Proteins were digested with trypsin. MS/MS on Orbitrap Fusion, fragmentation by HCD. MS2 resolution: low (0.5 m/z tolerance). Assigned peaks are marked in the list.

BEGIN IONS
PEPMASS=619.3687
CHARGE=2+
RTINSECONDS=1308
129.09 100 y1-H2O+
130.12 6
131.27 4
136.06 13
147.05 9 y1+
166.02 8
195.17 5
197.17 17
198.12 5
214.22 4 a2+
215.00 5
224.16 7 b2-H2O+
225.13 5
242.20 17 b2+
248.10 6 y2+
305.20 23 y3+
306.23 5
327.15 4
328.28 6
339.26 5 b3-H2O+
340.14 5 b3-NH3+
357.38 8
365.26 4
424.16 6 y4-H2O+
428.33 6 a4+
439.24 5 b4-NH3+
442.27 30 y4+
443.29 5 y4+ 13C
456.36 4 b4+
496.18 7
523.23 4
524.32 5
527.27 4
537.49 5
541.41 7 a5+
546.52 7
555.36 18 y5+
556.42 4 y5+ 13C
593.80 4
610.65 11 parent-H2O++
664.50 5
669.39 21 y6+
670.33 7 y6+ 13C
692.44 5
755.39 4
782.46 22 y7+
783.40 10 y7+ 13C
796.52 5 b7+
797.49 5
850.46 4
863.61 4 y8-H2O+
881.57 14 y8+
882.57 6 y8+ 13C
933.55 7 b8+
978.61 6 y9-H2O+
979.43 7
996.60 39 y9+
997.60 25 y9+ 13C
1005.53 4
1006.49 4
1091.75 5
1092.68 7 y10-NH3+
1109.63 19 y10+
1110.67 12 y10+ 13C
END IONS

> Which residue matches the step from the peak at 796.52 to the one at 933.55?
Spacing 137.03 -> histidine (H), residue mass 137.06.

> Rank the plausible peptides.
1. KLDVINLHGTK, confident, 99%